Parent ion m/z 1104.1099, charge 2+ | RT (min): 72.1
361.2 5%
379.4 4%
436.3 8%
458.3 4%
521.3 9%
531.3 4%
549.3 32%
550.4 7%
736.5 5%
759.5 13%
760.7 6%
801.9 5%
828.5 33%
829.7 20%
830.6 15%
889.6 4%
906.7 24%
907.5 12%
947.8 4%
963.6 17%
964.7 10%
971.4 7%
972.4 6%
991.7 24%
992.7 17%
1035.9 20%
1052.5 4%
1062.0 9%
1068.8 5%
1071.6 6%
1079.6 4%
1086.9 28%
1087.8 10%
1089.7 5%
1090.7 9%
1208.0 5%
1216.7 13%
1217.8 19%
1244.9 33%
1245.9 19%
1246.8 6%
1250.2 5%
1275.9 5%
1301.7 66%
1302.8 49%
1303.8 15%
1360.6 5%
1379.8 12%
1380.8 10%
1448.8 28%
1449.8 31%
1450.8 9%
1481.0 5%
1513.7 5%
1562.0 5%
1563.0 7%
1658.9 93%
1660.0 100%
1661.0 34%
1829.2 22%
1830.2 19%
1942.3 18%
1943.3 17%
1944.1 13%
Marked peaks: 458.3 y4; 828.5 y7 +PLC[+57.0215]; 991.7 y8 +Y; 1090.7 y9 +V; 1244.9 y11 +PG; 1301.7 y12 +G; 1448.8 y13 +F; 1658.9 y15 +PL; 1829.2 y17 +GL; 1942.3 y18 +I; 1035.9 y19++ +Q; 379.4 b3 +HQI; 436.3 b4 +G; 549.3 b5 +L; 759.5 b7 +PL; 906.7 b8 +F; 963.6 b9 +G; 1216.7 b12 +PGV; 1379.8 b13 +Y; 361.2 b3-H2O; 531.3 b5-H2O; 889.6 b8-NH3; 521.3 a5; 1089.7 a11; 550.4 b5 iso1; 760.7 b7 iso1; 829.7 y7 iso1; 907.5 b8 iso1; 964.7 b9 iso1; 992.7 y8 iso1; 1245.9 y11 iso1; 1302.8 y12 iso1; 1380.8 b13 iso1; 1660.0 y15 iso1; 1830.2 y17 iso1; 1943.3 y18 iso1
Assignment: HQIGLPLFGPGVYPLC[+57.0215]VALR
Certainty: 99%
Mods: carbamidomethylation on C16; Molecular formula: C104H163N27O24S; Monoisotopic mass: 2206.2085 Da; Share of listed intensity explained: 74%; Bond coverage: 12 of 19; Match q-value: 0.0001; Source protein: Uncharacterized protein (Tb05.26K5.20, Q57ZY2); Residues: 291-310; Taxon: Trypanosoma brucei; Residues the ladder does not order: P6-L7, P10-G11, P14-C16, V17-R20

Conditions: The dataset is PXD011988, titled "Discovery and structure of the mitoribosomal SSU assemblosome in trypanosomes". This one is from Trypanosoma brucei brucei TREU927. Conditions of this sample: strain: TREU927; material: affinity-purified mitoribosomal small subunit assembly intermediate. Cleaved with trypsin. The mass spectrometer was LTQ Orbitrap Elite. MS2 resolution: low (0.5 m/z tolerance).